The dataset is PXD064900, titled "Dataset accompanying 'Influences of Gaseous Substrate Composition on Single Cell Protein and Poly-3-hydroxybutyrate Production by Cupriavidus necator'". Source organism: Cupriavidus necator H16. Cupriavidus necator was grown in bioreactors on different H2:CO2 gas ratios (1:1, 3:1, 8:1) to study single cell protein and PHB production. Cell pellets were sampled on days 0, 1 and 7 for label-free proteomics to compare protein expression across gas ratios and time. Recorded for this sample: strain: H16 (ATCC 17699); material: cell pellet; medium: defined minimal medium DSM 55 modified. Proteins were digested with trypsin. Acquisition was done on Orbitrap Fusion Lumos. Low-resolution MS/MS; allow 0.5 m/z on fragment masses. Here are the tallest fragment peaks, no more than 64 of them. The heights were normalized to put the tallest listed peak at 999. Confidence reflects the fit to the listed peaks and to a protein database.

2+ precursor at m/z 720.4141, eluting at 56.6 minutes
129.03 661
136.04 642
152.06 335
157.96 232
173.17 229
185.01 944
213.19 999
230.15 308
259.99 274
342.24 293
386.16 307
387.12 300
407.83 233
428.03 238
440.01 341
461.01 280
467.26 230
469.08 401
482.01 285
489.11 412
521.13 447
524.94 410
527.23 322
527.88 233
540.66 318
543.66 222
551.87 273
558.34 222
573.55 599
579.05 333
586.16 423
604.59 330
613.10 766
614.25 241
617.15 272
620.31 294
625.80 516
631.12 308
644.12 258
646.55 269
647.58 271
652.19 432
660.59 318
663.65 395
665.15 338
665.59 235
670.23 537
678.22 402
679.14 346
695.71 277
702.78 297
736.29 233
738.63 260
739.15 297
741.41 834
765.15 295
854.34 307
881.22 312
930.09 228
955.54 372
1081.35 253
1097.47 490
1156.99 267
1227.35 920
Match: ITKGDALAAAAAPAAK
ID confidence: 99%
Modified residues: none
Chemical formula: C63H110N18O20
Error: -0.5 ppm
Backbone bonds with an ion: 5 of 15
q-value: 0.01
Source protein: Dihydrolipoyllysine-residue succinyltransferase component of 2-oxoglutarate dehydrogenase complex (sucB, P52993)
Location: 143-158
Neutral mass: 1438.814 Da
Peak annotations: 741.41 y9 | 129.03 y1-H2O | 670.23 y8 | 1097.47 y13 | 586.16 b6 | 386.16 y4 | 854.34 y10 | 428.03 y10(2+) | 527.88 b12(2+) or y6 | 558.34 a6